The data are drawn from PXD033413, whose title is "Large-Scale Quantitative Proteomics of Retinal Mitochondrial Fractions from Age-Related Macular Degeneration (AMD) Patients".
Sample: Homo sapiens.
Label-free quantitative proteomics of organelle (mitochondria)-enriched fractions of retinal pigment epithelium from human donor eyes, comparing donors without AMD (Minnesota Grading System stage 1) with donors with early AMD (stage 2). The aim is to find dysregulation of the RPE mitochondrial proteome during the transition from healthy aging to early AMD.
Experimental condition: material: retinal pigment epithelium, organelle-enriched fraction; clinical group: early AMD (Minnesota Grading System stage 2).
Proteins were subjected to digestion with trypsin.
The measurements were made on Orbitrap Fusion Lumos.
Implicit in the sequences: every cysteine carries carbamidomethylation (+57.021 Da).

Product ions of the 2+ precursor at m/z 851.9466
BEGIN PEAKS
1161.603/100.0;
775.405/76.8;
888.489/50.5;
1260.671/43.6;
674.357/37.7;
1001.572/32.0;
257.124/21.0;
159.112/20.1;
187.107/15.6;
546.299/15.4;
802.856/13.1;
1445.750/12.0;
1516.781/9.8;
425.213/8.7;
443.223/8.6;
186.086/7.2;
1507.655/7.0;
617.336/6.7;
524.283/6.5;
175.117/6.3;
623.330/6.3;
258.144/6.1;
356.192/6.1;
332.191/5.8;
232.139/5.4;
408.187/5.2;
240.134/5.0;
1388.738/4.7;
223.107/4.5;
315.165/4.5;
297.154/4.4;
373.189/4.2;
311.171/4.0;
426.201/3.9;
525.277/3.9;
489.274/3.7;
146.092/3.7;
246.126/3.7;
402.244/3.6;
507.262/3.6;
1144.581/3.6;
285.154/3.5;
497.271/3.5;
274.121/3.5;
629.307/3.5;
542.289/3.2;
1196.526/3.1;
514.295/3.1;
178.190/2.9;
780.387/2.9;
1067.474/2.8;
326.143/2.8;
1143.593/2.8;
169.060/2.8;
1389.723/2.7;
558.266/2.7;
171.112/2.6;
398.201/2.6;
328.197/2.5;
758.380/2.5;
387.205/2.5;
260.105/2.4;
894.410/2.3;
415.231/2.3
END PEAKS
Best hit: SVAGQVCLITGAGSGLGR (prob. 99%)
Precursor error: -2.7 ppm | Share of listed intensity explained: 86% | Bonds covered: 15 of 17 | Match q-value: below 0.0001 | From protein: Retinol dehydrogenase 10 (RDH10, Q8IZV5) | Organism: Homo sapiens | Order not fixed by the main ion series: S1-V2, G15-L16
Annotation: y12 = 1161.603, y9 = 775.405, y10 = 888.489, y13 = 1260.671, y8 = 674.357, y11 = 1001.572, internal AGQ = 257.124, a2 = 159.112, b2 = 187.107, y6 = 546.299, y15 = 1445.750, y16 = 1516.781, b5-18 = 425.213, b5 = 443.223, internal GQ = 186.086, y7 = 617.336, b6-18 = 524.283, y1 = 175.117, b3 = 258.144, internal VAGQ = 356.192, y2 = 232.139, b3-18 = 240.134, y14 = 1388.738, b4 = 315.165, b4-18 = 297.154, internal VCL = 373.189, b5-17 = 426.201, y5 = 489.274, internal CL-28 = 246.126, y4 = 402.244, y12-17 = 1144.581, internal GQV = 285.154, internal CL = 274.121, b6 = 542.289, a6 = 514.295, y12-18 = 1143.593, internal VA = 171.112, y3-17 = 328.197, y9-17 = 758.380, internal CLI = 387.205, internal VC = 260.105, a5 = 415.231